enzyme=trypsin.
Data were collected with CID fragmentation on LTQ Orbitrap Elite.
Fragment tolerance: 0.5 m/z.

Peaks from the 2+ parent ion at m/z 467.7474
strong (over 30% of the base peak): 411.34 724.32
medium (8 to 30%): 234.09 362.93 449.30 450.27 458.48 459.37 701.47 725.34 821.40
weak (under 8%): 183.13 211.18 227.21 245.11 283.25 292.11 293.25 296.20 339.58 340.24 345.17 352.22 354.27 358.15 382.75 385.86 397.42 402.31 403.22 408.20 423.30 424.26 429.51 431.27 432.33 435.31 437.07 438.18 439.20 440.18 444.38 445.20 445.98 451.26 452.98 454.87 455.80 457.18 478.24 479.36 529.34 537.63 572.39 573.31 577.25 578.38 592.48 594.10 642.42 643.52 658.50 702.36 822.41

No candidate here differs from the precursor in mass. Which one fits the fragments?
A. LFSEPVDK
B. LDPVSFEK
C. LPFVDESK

LPFVDESK, labeled C. Matched b and y fragment ions: 3 for A, 3 for B and 12 for C.

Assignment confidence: 99%
What each peak is: 183.13 [a2], 211.18 [b2], 234.09 [y2], 340.24 [b3-H2O], 345.17 [y3-H2O], 358.15 [b3], 362.93 [y6++ or y3], 411.34 [y7++], 439.20 [b4-H2O], 457.18 [b4], 458.48 [precursor-H2O++], 478.24 [y4], 572.39 [b5], 573.31 [b5 isotope], 577.25 [y5], 578.38 [y5 isotope], 701.47 [b6], 702.36 [b6 isotope], 724.32 [y6], 725.34 [y6 isotope], 821.40 [y7], 822.41 [y7 isotope]